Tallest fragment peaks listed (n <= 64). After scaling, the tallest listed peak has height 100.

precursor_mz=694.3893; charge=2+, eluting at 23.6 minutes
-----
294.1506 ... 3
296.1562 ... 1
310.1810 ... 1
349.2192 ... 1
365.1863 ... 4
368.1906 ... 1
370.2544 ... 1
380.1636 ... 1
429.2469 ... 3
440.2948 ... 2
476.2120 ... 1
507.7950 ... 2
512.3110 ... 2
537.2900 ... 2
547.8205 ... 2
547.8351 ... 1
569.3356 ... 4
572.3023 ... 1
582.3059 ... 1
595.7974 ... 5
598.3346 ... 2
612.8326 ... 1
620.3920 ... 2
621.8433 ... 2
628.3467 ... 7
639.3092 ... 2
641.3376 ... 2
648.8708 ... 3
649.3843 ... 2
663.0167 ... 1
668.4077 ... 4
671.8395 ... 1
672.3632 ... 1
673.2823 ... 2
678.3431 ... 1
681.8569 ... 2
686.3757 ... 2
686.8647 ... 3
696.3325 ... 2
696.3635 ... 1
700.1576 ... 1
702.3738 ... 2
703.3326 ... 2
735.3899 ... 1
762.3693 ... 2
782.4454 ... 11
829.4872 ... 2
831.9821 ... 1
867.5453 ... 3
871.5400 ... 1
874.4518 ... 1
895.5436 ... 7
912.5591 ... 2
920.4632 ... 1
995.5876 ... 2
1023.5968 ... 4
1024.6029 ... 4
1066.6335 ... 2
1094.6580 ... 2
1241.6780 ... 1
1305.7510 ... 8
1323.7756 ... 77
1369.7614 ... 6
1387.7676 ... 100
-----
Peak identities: none made
Ranked matches: unknown
Observed mass: 1386.764 Da

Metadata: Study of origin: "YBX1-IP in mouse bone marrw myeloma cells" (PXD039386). The analysed material came from Mus musculus. Recorded for this sample: material: bone marrow myeloma cells; treatment: immunoprecipitation with anti-YBX1 antibody; extract: YBX1 immunoprecipitate, in-gel trypsin digest. Proteins were subjected to digestion with trypsin. Fragmentation by CID; spectra measured on Q Exactive HF.